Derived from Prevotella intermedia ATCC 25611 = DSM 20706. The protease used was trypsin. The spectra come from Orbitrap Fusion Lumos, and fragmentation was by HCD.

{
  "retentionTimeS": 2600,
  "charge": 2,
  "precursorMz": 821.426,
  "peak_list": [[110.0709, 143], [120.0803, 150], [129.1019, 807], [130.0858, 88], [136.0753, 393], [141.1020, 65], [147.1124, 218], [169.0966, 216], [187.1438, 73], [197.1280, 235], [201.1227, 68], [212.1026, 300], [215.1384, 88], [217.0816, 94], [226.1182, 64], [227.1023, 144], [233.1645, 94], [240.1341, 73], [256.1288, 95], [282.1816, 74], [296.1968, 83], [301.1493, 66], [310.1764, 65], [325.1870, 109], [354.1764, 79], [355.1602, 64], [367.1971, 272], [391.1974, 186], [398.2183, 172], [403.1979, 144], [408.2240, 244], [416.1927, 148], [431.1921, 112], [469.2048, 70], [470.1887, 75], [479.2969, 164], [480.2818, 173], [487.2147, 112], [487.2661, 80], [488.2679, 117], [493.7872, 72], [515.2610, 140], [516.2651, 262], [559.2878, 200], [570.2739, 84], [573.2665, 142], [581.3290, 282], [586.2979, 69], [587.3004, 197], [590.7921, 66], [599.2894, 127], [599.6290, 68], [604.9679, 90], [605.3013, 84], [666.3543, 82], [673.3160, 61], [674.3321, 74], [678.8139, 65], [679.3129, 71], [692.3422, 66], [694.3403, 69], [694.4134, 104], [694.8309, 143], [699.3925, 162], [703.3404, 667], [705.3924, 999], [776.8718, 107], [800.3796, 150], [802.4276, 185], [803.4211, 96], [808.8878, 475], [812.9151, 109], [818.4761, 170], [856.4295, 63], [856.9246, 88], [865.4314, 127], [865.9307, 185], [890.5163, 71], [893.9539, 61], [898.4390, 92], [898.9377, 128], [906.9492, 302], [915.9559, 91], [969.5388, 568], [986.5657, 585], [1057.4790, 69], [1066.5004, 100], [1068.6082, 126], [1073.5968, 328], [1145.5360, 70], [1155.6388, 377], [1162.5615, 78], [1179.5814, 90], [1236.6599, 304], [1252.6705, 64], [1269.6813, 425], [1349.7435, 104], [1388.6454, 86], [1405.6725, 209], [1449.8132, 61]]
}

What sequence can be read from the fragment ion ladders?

With m/z 821.426 and charge 2+, the precursor has a neutral mass of 1640.837 Da.

The y-ion series, read from the C-terminus, with a start of 19.018 (water plus a proton):
y1 147.1124: +128.0946 = K
y2 310.1764: +163.0640 = Y
y3 367.1971: +57.0207 = G
y4 480.2818: +113.0847 = L/I
y5 581.3290: +101.0472 = T
y6 694.4134: +113.0844 = L/I
y8 969.5388: +275.1254 = maybe F + Q, or K + M(+15.99); order not shown
y9 1068.6082: +99.0694 = V
y10 1155.6388: +87.0306 = S
y11 1269.6813: +114.0425 = N
From the last y ion to the intact peptide (MH+): 372.16 = perhaps W + W

b series, N-terminal residue first, counted from a proton (1.007):
b(n) 487.2147: +486.2074 = residues left unassigned
b(n) 673.3160: +186.1013 = maybe S + V; order not shown

So far the sequence reads [372.16]NSV[275.1254]LTLGYK, with masses in place of the unread parts. I and L are not distinguished.

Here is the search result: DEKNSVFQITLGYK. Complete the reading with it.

372.16 = DEK (calculated 372.164)
275.1254 = FQ (calculated 275.127)
The whole peptide comes to 1640.841 Da, against 1640.837 measured.

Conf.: 0.99
Peak assignments: y(1) (147.1124), y(2) (310.1764), y(3) (367.1971), y(4) (480.2818), y(5) (581.3290), y(6) (694.4134), y(8) (969.5388), y(9) (1068.6082), y(10) (1155.6388), y(11) (1269.6813), y(12)^2+ (699.3925), b(4) (487.2147), b(6) (673.3160), y(1)-H2O (129.1019), y(1)-NH3 (130.0858), b(3)-H2O (355.1602), b(4)-H2O (469.2048), b(4)-NH3 (470.1887), b(10)-NH3 (1145.5360), a(2) (217.0816), p-NH3^2+ (812.9151), int NSV (301.1493), immonium F (120.0803), immonium Y (136.0753)